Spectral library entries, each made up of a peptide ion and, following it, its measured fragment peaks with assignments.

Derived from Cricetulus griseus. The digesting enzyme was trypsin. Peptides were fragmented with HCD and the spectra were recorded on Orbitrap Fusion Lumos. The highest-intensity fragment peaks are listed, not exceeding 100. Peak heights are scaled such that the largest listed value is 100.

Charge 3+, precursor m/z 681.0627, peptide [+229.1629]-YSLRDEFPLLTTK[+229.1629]
120.081	41	immonium F
136.076	11	immonium Y
173.150	7	?
175.119	21	?
178.258	20	?
178.265	18	?
183.149	16	internal-PL-CO
186.153	6	?
188.160	9	?
211.144	15	internal-PL
222.157	6	?
230.170	100	tag ion
248.181	19	?
249.123	6	?
306.145	6	?
327.177	6	?
358.229	9	?
365.239	7	a1
375.230	5	b4²⁺
376.276	59	y1
384.235	7	?
393.234	8	b1
396.750	9	?
432.742	31	b5²⁺
433.297	10	?
459.240	23	?
473.328	5	?
477.324	39	y2
480.266	11	b2
483.267	40	?
489.360	7	?
497.265	38	b6²⁺
556.293	8	?
556.801	17	?
570.798	15	b7²⁺
578.371	67	y3
593.349	10	b3
619.325	33	b8²⁺
659.357	7	?
660.360	13	?
661.869	26	?
675.060	5	p-H2O³⁺
675.867	28	b9²⁺
683.466	7	?
691.455	50	y4
701.474	10	?
707.356	10	?
718.411	9	?
732.414	16	b10²⁺
773.444	7	?
773.927	6	b11-H2O²⁺
774.440	10	?
784.386	6	?
785.388	6	?
792.446	5	?
804.539	17	y5
806.392	7	?
820.442	8	?
824.977	6	y12²⁺
847.451	30	b5-NH3
864.479	7	b5
901.592	37	y6
904.537	5	?
905.539	5	?
906.509	8	?
914.432	8	?
919.474	5	?
934.020	7	?
942.028	10	?
942.529	23	?
943.030	30	?
944.032	40	?
948.499	6	?
957.553	5	?
965.525	6	a6
974.562	5	?
975.564	6	?
976.494	38	b6-NH3
985.468	6	?
993.521	15	b6
1003.604	8	?
1004.607	9	?
1048.661	10	y7
1095.568	7	?
1112.594	9	a7
1123.562	28	b7-NH3
1132.666	5	?
1140.588	9	b7
1202.703	5	?
1203.702	18	?
1205.704	20	?
1207.710	21	?
1322.731	13	a9
1350.725	11	b9
1435.815	11	a10
1463.806	5	b10
1464.809	6	b10 iso1
1726.926	6	?
1730.935	6	?
1732.935	11	?
Assignment confidence: very high, 99%

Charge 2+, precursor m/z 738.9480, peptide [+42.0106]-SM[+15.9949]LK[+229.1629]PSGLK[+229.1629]
120.081	2	?
136.076	2	?
147.230	2	?
147.239	3	?
147.249	5	?
147.258	8	?
147.268	12	?
147.277	10	?
147.287	6	?
147.296	4	?
147.305	2	?
147.316	2	?
155.126	3	?
156.123	2	?
157.133	2	?
159.133	2	?
173.150	3	?
175.119	5	?
175.156	2	?
178.258	10	?
178.264	12	?
186.153	4	?
188.160	3	?
195.076	1	?
230.161	2	?
230.170	76	tag ion
242.114	1	?
248.181	34	?
259.075	4	b2-H2O
273.212	4	?
301.244	5	?
313.244	4	?
315.259	3	?
317.202	1	?
330.271	2	?
343.255	3	?
376.276	22	y1
386.260	4	?
442.322	2	?
457.297	3	?
463.308	3	?
471.350	2	y2-H2O
472.309	1	?
473.329	3	?
489.361	3	y2
503.267	4	?
515.315	2	?
544.366	6	y6²⁺
546.382	7	y3
571.371	2	?
576.347	2	?
577.366	2	?
591.367	2	?
599.373	3	?
600.908	4	y7²⁺
616.351	2	?
628.404	2	?
628.788	2	?
629.419	6	?
633.415	5	y4
636.308	3	?
641.384	3	?
642.427	6	?
643.395	2	?
655.435	11	?
665.418	2	y8-H2O²⁺
671.909	12	?
683.430	33	b4-CH4SO
684.934	3	?
685.927	2	?
687.424	2	?
697.943	4	?
706.948	100	p-CH4SO²⁺
712.456	4	y5-H2O
719.429	2	a4
728.451	5	?
730.466	57	y5
731.436	5	?
747.428	7	b4
765.431	2	?
867.516	2	b6-CH4SO
900.576	2	?
924.535	3	b7-CH4SO
930.603	2	?
1009.625	3	?
1037.619	3	b8-CH4SO
1087.726	4	y6
1129.724	1	?
1183.722	3	?
1237.756	2	?
1240.752	2	?
1254.764	5	?
1255.764	15	?
1257.773	18	?
1318.663	3	?
1319.761	3	?
1319.864	2	?
1321.769	2	?
1322.764	3	?
1462.618	2	?
Assignment confidence: very high, 99%

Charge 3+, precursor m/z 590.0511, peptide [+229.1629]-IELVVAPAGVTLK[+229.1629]
120.081	7	?
136.076	2	?
141.102	11	internal-AP-CO
169.097	14	internal-AP
173.129	1	internal-VT-CO
173.150	2	?
175.119	6	?
178.256	1	?
178.263	6	?
187.144	4	internal-TL-CO
201.124	1	internal-VT
215.139	1	internal-TL
226.119	26	internal-PAG
229.167	1	?
230.171	28	tag ion
240.135	3	internal-APA
248.181	6	?
258.145	2	internal-GVT
297.156	3	internal-APAG
297.193	12	?
313.244	1	?
315.260	7	a1
325.188	5	internal-PAGV
342.729	2	?
343.255	15	b1
350.761	2	?
368.230	2	?
375.274	2	?
376.277	52	y1
386.298	2	?
386.799	3	?
392.264	4	?
400.295	4	?
400.796	6	?
408.225	3	?
423.236	3	?
426.235	2	internal-PAGVT
427.781	2	?
444.302	2	a2
449.322	2	?
456.339	8	?
457.798	2	y7²⁺
472.297	22	b2
483.852	1	?
489.361	29	y2
490.321	3	?
519.371	2	?
526.357	3	?
533.368	3	?
542.351	1	?
545.333	3	?
546.382	3	?
557.388	5	a3
572.398	3	y3-H2O
584.379	2	p-NH3³⁺
585.382	51	b3
610.413	8	?
648.393	1	?
649.396	2	?
652.306	4	?
656.455	7	a4
658.417	2	?
683.449	4	?
684.450	100	b4
689.477	8	y4
700.514	1	?
728.488	2	y5-H2O
729.487	5	?
745.496	1	?
746.498	27	y5
755.524	4	a5
757.482	4	?
761.478	1	?
762.480	2	?
763.337	1	?
780.366	1	?
782.522	3	?
783.519	66	b5
799.525	1	y6-H2O
800.585	2	?
805.463	1	?
817.536	14	y6
826.561	2	a6
836.471	3	?
853.553	2	?
854.556	53	b6
875.564	1	?
880.392	2	?
896.578	2	y7-H2O
914.589	16	y7
949.556	1	?
985.625	1	y8
1020.593	3	?
1022.593	2	?
1022.652	1	b8
1024.600	5	?
1079.667	4	b9
Assignment confidence: very high, 99%

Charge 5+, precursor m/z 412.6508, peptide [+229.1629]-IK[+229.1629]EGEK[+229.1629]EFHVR
120.081	34	immonium F
142.098	4	?
157.126	7	?
158.092	5	y1-NH3
161.141	2	?
166.061	3	?
173.150	2	?
175.119	37	y1
175.156	2	?
178.257	2	?
178.263	7	?
186.153	4	?
188.160	3	?
206.127	27	y3²⁺
209.140	9	internal-HV-CO
212.118	2	?
229.167	4	?
230.170	100	tag ion
237.135	9	internal-HV
247.197	2	?
248.181	7	?
257.140	3	internal-FH-CO
257.161	6	y2-NH3
268.108	3	?
274.187	46	y2
279.661	7	y4²⁺
285.135	10	internal-FH
301.129	3	?
313.207	4	?
313.244	6	?
315.260	8	a1
330.271	5	?
336.763	8	?
343.255	13	b1
350.760	23	b2²⁺
360.281	5	?
367.230	4	?
376.209	3	?
376.276	9	?
384.204	2	internal-FHV
386.260	6	?
394.220	8	y3-NH3
396.167	2	?
401.283	9	?
414.779	2	?
415.281	22	b3²⁺
429.794	5	?
434.284	2	?
434.786	3	b4-H2O²⁺
442.962	4	?
443.791	36	b4²⁺
448.631	4	?
448.965	41	?
458.297	16	b6³⁺
459.312	2	internal-K[+229.1629]E-CO
471.349	2	?
480.313	3	?
486.310	2	?
487.308	7	internal-K[+229.1629]E
491.645	5	?
491.980	34	?
494.316	9	?
501.312	18	b7³⁺
508.313	14	b5²⁺
516.826	8	?
522.811	7	y6²⁺
523.345	6	?
534.999	3	?
537.314	3	?
540.668	2	?
541.003	12	?
544.330	4	internal-K[+229.1629]EG
550.335	2	b8³⁺
558.315	16	y4
572.361	2	?
572.998	4	y10³⁺
594.381	5	?
595.885	4	?
607.879	2	?
608.379	4	?
608.881	4	?
615.843	6	y8²⁺
622.883	2	?
645.377	3	?
658.403	3	?
658.903	8	?
660.407	9	?
669.346	5	y5-H2O
671.359	2	y9-H2O²⁺
672.901	4	?
673.370	4	internal-K[+229.1629]EGE
674.404	4	?
680.364	2	y9²⁺
687.357	8	y5
729.451	2	?
732.440	3	?
733.441	3	?
733.941	4	?
861.500	2	?
1032.643	5	?
Assignment confidence: very high, 99%

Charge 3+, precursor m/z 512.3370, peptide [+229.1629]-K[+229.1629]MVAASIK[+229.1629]
120.081	9	?
136.076	3	?
155.126	3	?
158.092	6	?
173.149	7	?
175.119	21	?
175.156	5	?
178.257	7	?
178.263	24	?
186.153	7	?
188.160	7	?
190.097	4	?
218.150	3	?
219.153	4	?
220.150	4	?
222.157	11	?
229.167	5	?
230.170	100	tag ion
247.197	5	?
248.181	44	?
280.220	26	?
294.218	35	b1²⁺
313.244	4	?
330.271	3	?
335.241	4	?
345.197	6	?
345.741	39	?
359.738	53	b2²⁺
376.276	55	y1
393.225	17	?
395.275	63	?
409.272	56	b3²⁺
416.234	5	?
429.302	5	?
430.793	15	?
431.300	4	?
433.309	5	?
444.791	45	b4²⁺
463.307	3	?
466.311	11	?
480.309	36	b5²⁺
489.361	20	y2
509.828	8	?
514.821	19	b6-H2O²⁺
516.308	3	?
523.325	4	?
523.826	40	b6²⁺
561.345	5	?
563.352	3	?
564.351	7	?
566.369	8	?
571.362	6	b7-H2O²⁺
576.392	37	y3
580.368	6	b7²⁺
587.429	11	b1
589.372	8	?
630.329	24	?
632.418	4	?
647.429	31	y4
653.421	19	?
659.411	4	?
660.414	5	?
663.420	4	?
675.427	3	?
678.358	5	?
679.360	12	?
680.932	4	?
681.936	4	?
688.939	45	?
689.439	62	?
690.943	87	?
701.367	5	?
702.370	12	?
718.467	60	b2
731.449	5	?
733.459	4	?
750.386	4	?
789.542	4	a3
794.388	4	?
805.492	6	?
817.536	24	b3
865.426	7	?
866.425	11	?
868.433	8	?
888.575	13	b4
892.524	5	?
931.621	3	a5
948.575	20	y7
959.610	14	b5
1018.650	5	a6
1028.632	6	b6-H2O
1046.643	19	b6
1148.705	4	?
1151.715	3	?
1159.725	5	b7
1218.743	11	?
1220.748	19	?
1222.745	11	?
1224.766	11	?
1226.760	28	?
Assignment confidence: very high, 99%